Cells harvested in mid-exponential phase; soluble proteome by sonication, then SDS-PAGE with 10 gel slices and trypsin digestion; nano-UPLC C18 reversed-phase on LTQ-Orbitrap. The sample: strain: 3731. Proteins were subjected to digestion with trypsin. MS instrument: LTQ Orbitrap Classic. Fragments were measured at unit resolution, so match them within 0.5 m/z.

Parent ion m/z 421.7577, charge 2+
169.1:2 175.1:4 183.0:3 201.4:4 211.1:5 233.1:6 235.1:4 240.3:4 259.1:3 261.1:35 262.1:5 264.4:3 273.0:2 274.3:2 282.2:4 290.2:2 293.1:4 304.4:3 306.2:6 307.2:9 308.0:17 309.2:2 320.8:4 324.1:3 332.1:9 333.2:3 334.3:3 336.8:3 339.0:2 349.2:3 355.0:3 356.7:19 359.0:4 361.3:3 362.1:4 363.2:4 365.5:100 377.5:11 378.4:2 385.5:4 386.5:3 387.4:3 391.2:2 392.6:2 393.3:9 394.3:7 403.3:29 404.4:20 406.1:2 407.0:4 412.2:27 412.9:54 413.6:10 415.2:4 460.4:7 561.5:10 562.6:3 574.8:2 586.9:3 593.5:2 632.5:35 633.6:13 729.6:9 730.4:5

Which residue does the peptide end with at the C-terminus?
Arginine, R.

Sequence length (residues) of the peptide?
A total of 8 residues.

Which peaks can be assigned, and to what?
mz,ion
264.4,b(3)-H2O
274.3,y(2)
308.0,y(6)-H2O²⁺
365.5,y(7)²⁺
412.9,precursor-H2O²⁺
460.4,y(4)
561.5,y(5)
562.6,y(5) 13C
632.5,y(6)
633.6,y(6) 13C
729.6,y(7)

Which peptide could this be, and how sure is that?
LPATSVVR (95%)

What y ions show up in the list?
y2, y4, y5, y6 and y7.

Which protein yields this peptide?
FAD-dependent oxidoreductase (PO127_23130, A0AAP3SJ80), residues 378 to 385; the same sequence is also encoded elsewhere (other genes: 3).

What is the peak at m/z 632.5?
The ion observed at m/z 632.5 is y(6). It represents the last 6 residues (ATSVVR), charge 1+.

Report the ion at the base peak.
That's y(7)²⁺ at m/z 365.5, in other words the last 7 residues (PATSVVR), charge 2+.